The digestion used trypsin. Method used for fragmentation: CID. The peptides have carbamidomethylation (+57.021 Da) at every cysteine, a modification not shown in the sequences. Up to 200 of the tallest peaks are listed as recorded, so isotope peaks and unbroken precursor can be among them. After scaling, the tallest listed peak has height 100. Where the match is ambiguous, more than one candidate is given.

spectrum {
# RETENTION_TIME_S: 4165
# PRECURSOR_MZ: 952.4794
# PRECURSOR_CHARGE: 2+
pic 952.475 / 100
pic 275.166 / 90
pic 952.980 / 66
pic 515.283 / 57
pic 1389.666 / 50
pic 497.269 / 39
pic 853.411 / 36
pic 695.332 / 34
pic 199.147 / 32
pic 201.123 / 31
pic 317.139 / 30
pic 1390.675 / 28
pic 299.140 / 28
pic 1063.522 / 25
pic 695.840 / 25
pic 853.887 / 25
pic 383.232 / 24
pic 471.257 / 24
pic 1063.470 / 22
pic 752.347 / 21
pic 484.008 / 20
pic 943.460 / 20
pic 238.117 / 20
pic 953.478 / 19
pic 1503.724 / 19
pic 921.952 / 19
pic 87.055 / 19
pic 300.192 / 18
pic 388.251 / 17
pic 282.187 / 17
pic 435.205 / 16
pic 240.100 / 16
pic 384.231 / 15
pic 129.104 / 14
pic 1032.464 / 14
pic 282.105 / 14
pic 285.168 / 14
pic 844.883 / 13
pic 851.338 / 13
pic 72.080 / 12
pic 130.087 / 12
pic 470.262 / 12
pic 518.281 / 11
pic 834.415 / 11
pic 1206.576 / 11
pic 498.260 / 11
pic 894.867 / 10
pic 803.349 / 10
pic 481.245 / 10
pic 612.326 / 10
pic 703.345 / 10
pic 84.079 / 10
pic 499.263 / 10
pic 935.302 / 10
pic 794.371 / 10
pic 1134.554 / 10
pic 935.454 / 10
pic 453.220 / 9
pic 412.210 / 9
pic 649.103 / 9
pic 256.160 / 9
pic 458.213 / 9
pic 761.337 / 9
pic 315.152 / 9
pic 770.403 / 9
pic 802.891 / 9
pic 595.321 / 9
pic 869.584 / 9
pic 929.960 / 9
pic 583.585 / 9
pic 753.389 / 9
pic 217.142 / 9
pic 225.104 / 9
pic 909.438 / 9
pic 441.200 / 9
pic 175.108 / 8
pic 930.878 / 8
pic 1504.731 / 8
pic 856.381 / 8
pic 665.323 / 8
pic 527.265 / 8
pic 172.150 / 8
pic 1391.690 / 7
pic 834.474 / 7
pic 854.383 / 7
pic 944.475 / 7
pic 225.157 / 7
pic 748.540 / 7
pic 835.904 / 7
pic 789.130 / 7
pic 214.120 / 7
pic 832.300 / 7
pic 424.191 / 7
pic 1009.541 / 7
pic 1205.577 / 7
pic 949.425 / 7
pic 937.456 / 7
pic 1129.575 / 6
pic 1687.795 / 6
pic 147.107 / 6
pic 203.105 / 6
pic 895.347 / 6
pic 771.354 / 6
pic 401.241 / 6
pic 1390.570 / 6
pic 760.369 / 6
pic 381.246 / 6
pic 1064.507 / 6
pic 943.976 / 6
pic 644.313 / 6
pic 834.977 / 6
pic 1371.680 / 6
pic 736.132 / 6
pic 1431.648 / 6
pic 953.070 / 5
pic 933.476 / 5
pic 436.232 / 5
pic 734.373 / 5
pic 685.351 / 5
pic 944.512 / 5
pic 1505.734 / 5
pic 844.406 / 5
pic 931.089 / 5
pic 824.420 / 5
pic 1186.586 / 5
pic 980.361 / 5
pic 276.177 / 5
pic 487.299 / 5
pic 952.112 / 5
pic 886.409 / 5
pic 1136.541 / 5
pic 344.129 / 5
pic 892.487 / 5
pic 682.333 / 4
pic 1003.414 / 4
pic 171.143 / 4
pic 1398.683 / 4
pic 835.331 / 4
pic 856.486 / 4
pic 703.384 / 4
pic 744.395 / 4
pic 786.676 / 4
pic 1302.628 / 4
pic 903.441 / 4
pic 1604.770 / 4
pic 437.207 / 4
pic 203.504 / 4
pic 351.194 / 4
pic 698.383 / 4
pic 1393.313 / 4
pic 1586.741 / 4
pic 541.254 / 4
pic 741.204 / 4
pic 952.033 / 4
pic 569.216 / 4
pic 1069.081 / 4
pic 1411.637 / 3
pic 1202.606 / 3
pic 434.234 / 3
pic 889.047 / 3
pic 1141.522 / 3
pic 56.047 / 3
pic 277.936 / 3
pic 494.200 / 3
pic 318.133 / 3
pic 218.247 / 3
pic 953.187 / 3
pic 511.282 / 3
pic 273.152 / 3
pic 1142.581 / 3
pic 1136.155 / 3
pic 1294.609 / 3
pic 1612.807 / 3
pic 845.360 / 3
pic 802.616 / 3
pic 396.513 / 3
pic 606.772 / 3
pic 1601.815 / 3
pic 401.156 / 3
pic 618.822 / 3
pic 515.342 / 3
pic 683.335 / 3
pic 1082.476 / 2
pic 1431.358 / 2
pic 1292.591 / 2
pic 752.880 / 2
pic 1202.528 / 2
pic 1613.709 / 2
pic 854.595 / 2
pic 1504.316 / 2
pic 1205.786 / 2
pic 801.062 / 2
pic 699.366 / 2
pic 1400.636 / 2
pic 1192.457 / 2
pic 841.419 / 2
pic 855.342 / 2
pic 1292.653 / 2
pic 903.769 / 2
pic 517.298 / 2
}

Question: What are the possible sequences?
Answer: VVTTNPSAAQTMWEIGAK (confidence 99%)

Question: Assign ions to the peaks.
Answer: immonium V at 72.080 | immonium N at 87.055 | y1-NH3 at 130.087 | b2 at 199.147 | y2-NH3 at 201.123 | y3 at 275.166 | b3-H2O at 282.187 | b3 at 300.192 | b4-H2O at 383.232 | y4 at 388.251 | b4 at 401.241 | b5-H2O at 497.269 | b5-NH3 at 498.260 | b5 at 515.283 | y5 at 517.298 | b6 at 612.326 | b7-NH3 at 682.333 | b7-NH3 13C at 683.335 | y13^2 at 695.332 | y13^2 13C at 695.840 | b7 at 699.366 | y6 at 703.384 | b8-NH3 at 753.389 | b8 at 770.403 | y15-NH3^2 at 794.371 | y15^2 at 802.891 | b9-NH3 at 824.420 | y7 at 834.415 | y16-H2O^2 at 844.406 | y16-NH3^2 at 844.883 | y16^2 at 853.411 | y8 at 935.454 | precursor-H2O^2 at 943.460 | precursor-NH3^2 at 943.976 | precursor-NH3^2 13C at 944.475 | precursor^2 at 952.475 | precursor^2 13C at 952.980 | precursor^2 13C2 at 953.478 | y9 at 1063.522 | y10 at 1134.554 | y11 at 1205.577 | y13-H2O at 1371.680 | y13 at 1389.666 | y13 13C at 1390.675 | y14 at 1503.724 | y14 13C at 1504.731 | y14 13C2 at 1505.734 | y15-H2O at 1586.741 | y15 at 1604.770 | y16-H2O at 1687.795

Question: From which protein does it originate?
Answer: ABC-type cobalamin/Iron(III)-siderophore transport system, substrate-binding protein (fhuB, I3R3M4), residues 55 to 72.